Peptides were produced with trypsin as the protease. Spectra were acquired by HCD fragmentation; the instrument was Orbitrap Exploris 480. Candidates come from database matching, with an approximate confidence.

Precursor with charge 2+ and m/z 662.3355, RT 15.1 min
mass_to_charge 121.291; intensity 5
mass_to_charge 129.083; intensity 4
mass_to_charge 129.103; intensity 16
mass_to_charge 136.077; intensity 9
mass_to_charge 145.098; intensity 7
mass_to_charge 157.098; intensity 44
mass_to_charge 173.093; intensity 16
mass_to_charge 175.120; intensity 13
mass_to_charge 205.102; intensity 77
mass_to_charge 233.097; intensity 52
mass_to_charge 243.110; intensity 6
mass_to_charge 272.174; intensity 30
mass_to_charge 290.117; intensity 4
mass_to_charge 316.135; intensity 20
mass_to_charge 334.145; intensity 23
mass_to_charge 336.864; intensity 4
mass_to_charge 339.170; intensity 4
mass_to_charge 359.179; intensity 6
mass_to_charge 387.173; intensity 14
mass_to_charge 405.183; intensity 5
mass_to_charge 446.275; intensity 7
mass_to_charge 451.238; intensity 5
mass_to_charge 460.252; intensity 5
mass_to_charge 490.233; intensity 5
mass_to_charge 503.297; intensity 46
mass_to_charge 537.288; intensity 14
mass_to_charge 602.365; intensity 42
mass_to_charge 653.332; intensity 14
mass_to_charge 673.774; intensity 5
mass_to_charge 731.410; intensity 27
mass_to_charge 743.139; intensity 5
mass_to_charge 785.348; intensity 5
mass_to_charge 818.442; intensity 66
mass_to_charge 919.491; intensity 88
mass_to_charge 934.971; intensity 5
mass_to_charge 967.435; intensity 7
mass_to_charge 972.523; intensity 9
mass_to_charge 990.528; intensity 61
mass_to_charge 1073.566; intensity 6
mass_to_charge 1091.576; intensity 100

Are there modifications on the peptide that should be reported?
No modifications to list.

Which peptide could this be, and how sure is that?
TMTATSEVGTAVR
ID confidence: confident, 99%

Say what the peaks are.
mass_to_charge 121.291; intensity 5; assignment n/a
mass_to_charge 129.083; intensity 4; assignment n/a
mass_to_charge 129.103; intensity 16; assignment VG-CO internal
mass_to_charge 136.077; intensity 9; assignment n/a
mass_to_charge 145.098; intensity 7; assignment TA-CO internal
mass_to_charge 157.098; intensity 44; assignment VG internal
mass_to_charge 173.093; intensity 16; assignment TA internal
mass_to_charge 175.120; intensity 13; assignment y1
mass_to_charge 205.102; intensity 77; assignment a2
mass_to_charge 233.097; intensity 52; assignment b2
mass_to_charge 243.110; intensity 6; assignment n/a
mass_to_charge 272.174; intensity 30; assignment n/a
mass_to_charge 290.117; intensity 4; assignment n/a
mass_to_charge 316.135; intensity 20; assignment b3-H2O
mass_to_charge 334.145; intensity 23; assignment b3
mass_to_charge 336.864; intensity 4; assignment n/a
mass_to_charge 339.170; intensity 4; assignment n/a
mass_to_charge 359.179; intensity 6; assignment n/a
mass_to_charge 387.173; intensity 14; assignment b4-H2O
mass_to_charge 405.183; intensity 5; assignment b4
mass_to_charge 446.275; intensity 7; assignment y4
mass_to_charge 451.238; intensity 5; assignment n/a
mass_to_charge 460.252; intensity 5; assignment y9++
mass_to_charge 490.233; intensity 5; assignment n/a
mass_to_charge 503.297; intensity 46; assignment y5
mass_to_charge 537.288; intensity 14; assignment y11-H2O++
mass_to_charge 602.365; intensity 42; assignment y6
mass_to_charge 653.332; intensity 14; assignment parent-H2O++
mass_to_charge 673.774; intensity 5; assignment n/a
mass_to_charge 731.410; intensity 27; assignment y7
mass_to_charge 743.139; intensity 5; assignment n/a
mass_to_charge 785.348; intensity 5; assignment n/a
mass_to_charge 818.442; intensity 66; assignment y8
mass_to_charge 919.491; intensity 88; assignment y9
mass_to_charge 934.971; intensity 5; assignment n/a
mass_to_charge 967.435; intensity 7; assignment n/a
mass_to_charge 972.523; intensity 9; assignment y10-H2O
mass_to_charge 990.528; intensity 61; assignment y10
mass_to_charge 1073.566; intensity 6; assignment y11-H2O
mass_to_charge 1091.576; intensity 100; assignment y11

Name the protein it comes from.
Methyl-accepting chemotaxis protein (C3Y92_16285, A0A4P6HNQ7, Solidesulfovibrio carbinolicus), residues 634 to 646.

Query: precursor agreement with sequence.
The m/z should be 662.3323 in theory, so the error is +4.9 ppm.

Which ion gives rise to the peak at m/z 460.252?
m/z 460.252 represents y9++, namely the last 9 residues (TSEVGTAVR), charge 2+.

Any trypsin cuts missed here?
Count: 0.